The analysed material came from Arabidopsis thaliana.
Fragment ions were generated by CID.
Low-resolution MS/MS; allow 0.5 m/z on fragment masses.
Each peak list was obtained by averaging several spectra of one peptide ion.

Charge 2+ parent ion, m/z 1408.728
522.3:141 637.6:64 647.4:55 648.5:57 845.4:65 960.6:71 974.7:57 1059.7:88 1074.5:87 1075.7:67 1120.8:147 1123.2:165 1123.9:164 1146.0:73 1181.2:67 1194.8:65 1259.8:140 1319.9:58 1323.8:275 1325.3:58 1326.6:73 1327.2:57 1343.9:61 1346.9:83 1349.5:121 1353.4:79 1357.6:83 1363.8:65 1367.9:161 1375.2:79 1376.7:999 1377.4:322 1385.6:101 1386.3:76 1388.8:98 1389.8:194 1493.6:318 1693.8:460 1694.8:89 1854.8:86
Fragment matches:
522.3	y2 +AK[iTRAQ8plex]
1120.8	y8
1493.6	y11 +PFE
1693.8	y13 +AE
1194.8	b8
1323.8	b9 +E
845.4	y5-H2O
960.6	y15-H2O²⁺
1854.8	a14
1694.8	y13 isotope
Proposed peptide: [iTRAQ8plex]-VSQM[Oxidation]IEDAEPFEGEALLDAK[iTRAQ8plex], 90%
Modifications: an iTRAQ 8-plex tag on the N-terminus, oxidation on M4 and an iTRAQ 8-plex tag on K20 | Monoisotopic mass: 2815.4411 Da